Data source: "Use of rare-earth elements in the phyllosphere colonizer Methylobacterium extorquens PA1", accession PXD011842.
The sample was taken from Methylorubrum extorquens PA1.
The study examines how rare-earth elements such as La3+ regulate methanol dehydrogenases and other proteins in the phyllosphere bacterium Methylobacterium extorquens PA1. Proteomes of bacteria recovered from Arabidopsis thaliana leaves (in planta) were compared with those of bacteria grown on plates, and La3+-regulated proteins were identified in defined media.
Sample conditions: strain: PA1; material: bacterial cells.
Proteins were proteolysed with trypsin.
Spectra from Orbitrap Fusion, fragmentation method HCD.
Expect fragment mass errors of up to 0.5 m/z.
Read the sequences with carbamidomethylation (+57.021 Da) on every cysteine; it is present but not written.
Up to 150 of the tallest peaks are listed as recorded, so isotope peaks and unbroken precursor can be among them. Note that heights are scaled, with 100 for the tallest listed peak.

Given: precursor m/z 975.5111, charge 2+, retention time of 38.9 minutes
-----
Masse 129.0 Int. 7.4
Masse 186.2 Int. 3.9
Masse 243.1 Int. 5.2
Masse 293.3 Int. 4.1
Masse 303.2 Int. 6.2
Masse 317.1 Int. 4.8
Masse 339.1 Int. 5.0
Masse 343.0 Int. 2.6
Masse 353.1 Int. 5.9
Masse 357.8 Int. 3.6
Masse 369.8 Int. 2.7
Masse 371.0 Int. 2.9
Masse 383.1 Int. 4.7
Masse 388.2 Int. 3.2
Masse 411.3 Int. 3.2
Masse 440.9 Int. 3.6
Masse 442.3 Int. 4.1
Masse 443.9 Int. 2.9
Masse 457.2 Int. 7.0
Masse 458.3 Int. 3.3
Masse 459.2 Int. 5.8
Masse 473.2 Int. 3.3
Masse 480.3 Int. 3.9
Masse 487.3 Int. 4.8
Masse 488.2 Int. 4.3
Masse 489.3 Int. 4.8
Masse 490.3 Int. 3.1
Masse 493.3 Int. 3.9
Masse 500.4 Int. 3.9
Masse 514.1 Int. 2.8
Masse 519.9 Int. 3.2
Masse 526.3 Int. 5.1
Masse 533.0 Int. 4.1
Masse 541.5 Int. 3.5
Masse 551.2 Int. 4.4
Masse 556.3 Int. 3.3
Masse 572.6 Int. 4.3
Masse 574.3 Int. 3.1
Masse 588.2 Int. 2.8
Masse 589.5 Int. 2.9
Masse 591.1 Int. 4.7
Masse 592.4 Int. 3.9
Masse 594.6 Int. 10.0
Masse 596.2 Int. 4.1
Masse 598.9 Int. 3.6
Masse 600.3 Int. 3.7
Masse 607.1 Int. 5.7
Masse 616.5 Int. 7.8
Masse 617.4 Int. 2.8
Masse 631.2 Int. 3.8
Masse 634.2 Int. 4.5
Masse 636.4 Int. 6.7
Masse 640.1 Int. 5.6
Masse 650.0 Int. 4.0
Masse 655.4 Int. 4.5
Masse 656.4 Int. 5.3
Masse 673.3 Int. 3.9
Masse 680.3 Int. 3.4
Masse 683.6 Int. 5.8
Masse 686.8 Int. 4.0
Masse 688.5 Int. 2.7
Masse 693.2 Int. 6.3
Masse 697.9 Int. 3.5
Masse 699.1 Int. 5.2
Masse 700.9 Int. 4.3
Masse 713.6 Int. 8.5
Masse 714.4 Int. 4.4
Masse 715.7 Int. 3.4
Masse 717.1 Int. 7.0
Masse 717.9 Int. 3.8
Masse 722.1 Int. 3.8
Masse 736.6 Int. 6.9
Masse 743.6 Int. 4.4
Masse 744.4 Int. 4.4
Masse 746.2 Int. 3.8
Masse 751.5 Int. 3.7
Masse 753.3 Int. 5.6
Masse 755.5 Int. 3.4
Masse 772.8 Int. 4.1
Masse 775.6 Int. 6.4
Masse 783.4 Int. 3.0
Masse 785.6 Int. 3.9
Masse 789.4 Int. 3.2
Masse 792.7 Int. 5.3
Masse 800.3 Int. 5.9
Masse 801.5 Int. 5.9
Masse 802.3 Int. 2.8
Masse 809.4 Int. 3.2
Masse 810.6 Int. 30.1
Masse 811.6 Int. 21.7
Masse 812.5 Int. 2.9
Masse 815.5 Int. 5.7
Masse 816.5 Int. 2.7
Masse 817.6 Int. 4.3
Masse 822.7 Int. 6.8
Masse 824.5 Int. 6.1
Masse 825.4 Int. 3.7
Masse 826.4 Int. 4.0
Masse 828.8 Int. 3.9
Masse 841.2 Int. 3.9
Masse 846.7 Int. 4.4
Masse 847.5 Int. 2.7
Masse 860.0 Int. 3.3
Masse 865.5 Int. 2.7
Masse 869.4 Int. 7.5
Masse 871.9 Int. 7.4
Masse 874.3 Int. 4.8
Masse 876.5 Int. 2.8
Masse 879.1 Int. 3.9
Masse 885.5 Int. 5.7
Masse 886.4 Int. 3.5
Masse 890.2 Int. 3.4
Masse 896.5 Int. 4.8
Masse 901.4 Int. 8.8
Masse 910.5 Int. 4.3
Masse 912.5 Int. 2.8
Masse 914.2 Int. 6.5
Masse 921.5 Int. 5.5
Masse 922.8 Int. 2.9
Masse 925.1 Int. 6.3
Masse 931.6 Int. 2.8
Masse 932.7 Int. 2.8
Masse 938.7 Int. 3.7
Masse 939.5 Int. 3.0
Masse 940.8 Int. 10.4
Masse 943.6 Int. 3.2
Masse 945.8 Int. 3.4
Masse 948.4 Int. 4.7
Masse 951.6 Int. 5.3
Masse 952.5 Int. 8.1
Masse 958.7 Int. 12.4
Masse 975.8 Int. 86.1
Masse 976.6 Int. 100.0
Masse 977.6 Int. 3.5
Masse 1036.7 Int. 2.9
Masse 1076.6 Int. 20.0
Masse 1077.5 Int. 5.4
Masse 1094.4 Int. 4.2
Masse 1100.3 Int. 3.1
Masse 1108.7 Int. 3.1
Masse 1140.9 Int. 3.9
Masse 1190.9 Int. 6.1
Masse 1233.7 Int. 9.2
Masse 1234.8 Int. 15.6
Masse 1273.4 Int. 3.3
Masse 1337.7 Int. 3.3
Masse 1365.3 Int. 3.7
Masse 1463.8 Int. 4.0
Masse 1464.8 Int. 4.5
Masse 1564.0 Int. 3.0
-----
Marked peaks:
303.2 y2 +KR
616.5 y5 +PTD
713.6 y6 +P
810.6 y7 +P
938.7 y8 +Q
1233.7 y11 +PVV
1463.8 y13 +TE
317.1 b3 +MQG
388.2 b4 +A
487.3 b5 +V
896.5 b9-NH3
617.4 y5 iso1
1464.8 y13 iso1
Ranking:
1) MQGAVTEPVVQPPPTDKR | 90%
Modified residues: none | Precursor error: +1.8 ppm | Matched intensity: 10% | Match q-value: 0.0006